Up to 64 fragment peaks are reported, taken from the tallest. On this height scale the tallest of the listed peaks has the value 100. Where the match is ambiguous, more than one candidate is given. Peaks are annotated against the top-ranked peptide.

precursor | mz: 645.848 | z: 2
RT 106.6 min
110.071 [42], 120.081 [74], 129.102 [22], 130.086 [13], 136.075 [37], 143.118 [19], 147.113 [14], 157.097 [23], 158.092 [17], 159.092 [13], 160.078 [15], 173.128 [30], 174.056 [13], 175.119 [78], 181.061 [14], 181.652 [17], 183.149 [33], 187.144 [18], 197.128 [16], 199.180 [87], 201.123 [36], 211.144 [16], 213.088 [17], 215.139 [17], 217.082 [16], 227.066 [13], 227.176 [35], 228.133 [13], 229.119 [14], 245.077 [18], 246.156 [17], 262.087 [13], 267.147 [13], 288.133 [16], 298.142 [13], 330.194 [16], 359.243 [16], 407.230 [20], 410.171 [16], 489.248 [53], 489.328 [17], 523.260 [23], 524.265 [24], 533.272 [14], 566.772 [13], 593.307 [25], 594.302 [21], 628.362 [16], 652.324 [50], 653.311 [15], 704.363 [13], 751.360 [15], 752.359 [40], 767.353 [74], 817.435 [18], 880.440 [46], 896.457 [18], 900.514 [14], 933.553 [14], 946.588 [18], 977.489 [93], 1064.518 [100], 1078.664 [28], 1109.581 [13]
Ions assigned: 175.119 [y_1 +R]; 246.156 [y_2 +A]; 524.265 [y_4 +MF]; 652.324 [y_5 +Q]; 767.353 [y_6 +D]; 880.440 [y_7 +L]; 977.489 [y_8 +P]; 489.248 [y_8 2+]; 1064.518 [y_9 +S]; 227.176 [b_2 +LL]; 158.092 [y_1-NH3]; 199.180 [a_2]; 173.128 [int. LS-CO]; 183.149 [int. PL-CO]; 201.123 [int. LS]; 211.144 [int. PL]; 229.119 [int. LD]; 120.081 [F immonium]
Candidate: LLSPLDQMFAR - 99%
Mods: none
Monoisotopic mass: 1289.6802 Da
Intensity explained: 51%
Bonds covered: 8 of 10
Source protein: Putative diacyglycerol O-acyltransferase Rv2285 (Rv2285, P9WKB5)
Protein positions: 3-13
Precursor neutral mass: 1289.681 Da
Order not shown by the fragments: M8-F9

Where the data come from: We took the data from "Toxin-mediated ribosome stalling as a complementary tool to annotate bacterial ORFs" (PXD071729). Species of origin: Mycobacterium tuberculosis H37Rv. Digestion: trypsin. For these measurements the instrument was Orbitrap Eclipse.